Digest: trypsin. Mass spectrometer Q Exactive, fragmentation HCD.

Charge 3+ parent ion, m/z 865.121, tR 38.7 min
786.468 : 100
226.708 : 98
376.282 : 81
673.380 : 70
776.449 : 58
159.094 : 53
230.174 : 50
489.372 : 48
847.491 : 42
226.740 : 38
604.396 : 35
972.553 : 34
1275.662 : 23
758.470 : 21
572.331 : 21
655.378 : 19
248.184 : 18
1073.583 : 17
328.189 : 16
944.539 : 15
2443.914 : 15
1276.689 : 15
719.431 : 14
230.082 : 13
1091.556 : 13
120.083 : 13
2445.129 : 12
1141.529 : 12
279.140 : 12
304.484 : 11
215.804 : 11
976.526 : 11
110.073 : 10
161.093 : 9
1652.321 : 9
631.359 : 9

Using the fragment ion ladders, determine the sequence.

Precursor record: m/z 865.121 | charge 3+ | neutral mass 2592.341 Da.

From the C-terminus, the y series, with water plus one proton (19.018) as its origin:
y1 376.282: +357.264 = K(+229.16)
y2 489.372: +113.090 = L/I
y3 604.396: +115.024 = D
y4 719.431: +115.035 = D
y5 776.449: +57.018 = G
y6 847.491: +71.042 = A
y7 976.526: +129.035 = E
y8 1091.556: +115.030 = D
Remainder from the last y ion to MH+: 1501.79 = a gap that this step does not resolve

b series read N-terminus first; origin at a proton (1.007):
b(n) 572.331: +571.324 = maybe R + W, after taking off the terminal +229.16; order not shown
b(n) 673.380: +101.049 = T
b(n) 786.468: +113.088 = L/I
b(n) 972.553: +186.085 = W
b(n) 1073.583: +101.030 = T

Joining the ladders at b 1073.583 and y 1091.556: 429.22 = a gap that this step does not resolve

These singly charged ions give only part of the sequence: [571.324]TLWT[429.22]DEAGDDLK[TMT6plex]. L is written for L/I.

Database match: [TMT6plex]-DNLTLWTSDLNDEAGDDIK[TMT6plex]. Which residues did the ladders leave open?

571.324 = [TMT6plex]-DNL (calculated 571.317)
429.22 = SDLN (calculated 429.186)
Whole peptide: calculated 2592.296 Da, measured 2592.341.

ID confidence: 99%
Explained peaks:
| m/z | ion |
|---|---|
| 376.282 | y1 |
| 489.372 | y2 |
| 604.396 | y3 |
| 719.431 | y4 |
| 776.449 | y5 |
| 847.491 | y6 |
| 976.526 | y7 |
| 1091.556 | y8 |
| 572.331 | b3 |
| 673.380 | b4 |
| 786.468 | b5 |
| 972.553 | b6 |
| 1073.583 | b7 |
| 1275.662 | b9 |
| 655.378 | b4-H2O |
| 758.470 | a5 |
| 230.082 | int(ND) |
| 159.094 | Imm-W |
| 230.174 | intact tag |